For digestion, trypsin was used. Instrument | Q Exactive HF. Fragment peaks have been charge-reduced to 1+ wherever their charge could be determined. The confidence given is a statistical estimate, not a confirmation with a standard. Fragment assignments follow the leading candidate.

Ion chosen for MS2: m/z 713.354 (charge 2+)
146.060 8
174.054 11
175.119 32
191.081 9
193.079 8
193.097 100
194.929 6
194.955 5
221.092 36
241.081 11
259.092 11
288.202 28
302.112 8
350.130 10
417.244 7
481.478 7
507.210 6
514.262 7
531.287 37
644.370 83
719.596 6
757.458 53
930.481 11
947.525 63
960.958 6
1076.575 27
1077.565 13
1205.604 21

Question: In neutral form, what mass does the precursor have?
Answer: Computed: 1424.693 Da. Method: (m/z − 1.00728) × 2.

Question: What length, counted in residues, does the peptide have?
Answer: It has 11 residues.

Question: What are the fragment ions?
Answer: 175.119 (y1), 193.097 (a2), 221.092 (b2), 241.081 (int EE-H2O), 259.092 (int EE), 288.202 (y2), 350.130 (b3), 417.244 (y3), 514.262 (y4-NH3), 531.287 (y4), 644.370 (y5), 757.458 (y6), 947.525 (y7), 1076.575 (y8), 1205.604 (y9)

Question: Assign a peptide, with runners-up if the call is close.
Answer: GYEEW[Trp->Kynurenin]LLNEIR
Confidence in the match: 0.90

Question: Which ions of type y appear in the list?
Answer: y1, y2, y3, y4, y5, y6, y7, y8 and y9.

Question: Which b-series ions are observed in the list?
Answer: b2 and b3.

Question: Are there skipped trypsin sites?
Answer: No missed sites.